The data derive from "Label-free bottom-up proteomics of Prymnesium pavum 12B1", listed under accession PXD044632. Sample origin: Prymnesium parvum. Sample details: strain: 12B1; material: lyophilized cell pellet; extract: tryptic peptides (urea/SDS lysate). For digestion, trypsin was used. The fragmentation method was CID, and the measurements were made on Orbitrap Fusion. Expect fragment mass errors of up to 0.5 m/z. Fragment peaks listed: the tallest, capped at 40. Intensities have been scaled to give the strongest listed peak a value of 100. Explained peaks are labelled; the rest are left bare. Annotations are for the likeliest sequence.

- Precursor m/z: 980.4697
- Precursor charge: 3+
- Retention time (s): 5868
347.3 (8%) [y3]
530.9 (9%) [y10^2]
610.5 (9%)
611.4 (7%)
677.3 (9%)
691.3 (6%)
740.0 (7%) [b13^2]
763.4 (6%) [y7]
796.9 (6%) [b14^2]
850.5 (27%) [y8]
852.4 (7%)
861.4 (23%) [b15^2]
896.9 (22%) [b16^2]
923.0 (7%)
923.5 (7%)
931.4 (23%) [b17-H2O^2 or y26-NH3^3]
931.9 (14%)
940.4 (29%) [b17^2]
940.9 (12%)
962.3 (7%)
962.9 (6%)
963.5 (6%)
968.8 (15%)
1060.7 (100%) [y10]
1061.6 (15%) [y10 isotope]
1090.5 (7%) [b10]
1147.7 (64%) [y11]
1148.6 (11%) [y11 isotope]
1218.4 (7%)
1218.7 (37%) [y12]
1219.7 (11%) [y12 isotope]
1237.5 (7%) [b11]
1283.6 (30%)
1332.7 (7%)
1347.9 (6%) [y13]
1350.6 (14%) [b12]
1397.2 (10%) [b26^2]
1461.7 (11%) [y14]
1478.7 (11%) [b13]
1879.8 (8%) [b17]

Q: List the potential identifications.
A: MHLASTDYGNFLQNEASPISTTTLAEK
Posterior probability: 99%
Alternatives: none found